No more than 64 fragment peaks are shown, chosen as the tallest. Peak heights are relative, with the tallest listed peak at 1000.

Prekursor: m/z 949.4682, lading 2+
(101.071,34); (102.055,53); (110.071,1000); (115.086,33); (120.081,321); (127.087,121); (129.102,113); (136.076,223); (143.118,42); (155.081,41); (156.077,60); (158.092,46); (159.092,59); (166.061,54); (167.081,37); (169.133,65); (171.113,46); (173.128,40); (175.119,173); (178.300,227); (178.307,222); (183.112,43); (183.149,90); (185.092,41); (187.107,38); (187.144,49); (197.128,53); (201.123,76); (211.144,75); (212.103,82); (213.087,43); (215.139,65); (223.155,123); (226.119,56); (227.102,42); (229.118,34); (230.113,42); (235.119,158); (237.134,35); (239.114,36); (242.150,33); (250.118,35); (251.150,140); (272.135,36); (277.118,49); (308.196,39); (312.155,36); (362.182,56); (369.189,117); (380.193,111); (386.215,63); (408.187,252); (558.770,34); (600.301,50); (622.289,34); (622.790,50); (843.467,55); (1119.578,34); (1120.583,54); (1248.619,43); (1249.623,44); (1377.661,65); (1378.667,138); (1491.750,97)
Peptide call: (+27.99)-ELHIEEFESSLGLPNR, 30%
Neutral mass: 1896.922 Da
Peak identities:
102.055  E immonium
110.071  H immonium
120.081  F immonium
158.092  y1-NH3
175.119  y1
272.135  y2-NH3
369.189  y3-NH3
380.193  a3
386.215  y3
408.187  b3
843.467  y8
1119.578  y10
1248.619  y11
1249.623  y11 iso1
1377.661  y12

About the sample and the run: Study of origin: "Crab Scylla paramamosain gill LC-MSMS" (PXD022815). Taxonomy: Scylla paramamosain. The digestion used trypsin. The peptide ions were fragmented by HCD; the mass spectrometer was Orbitrap Fusion Lumos.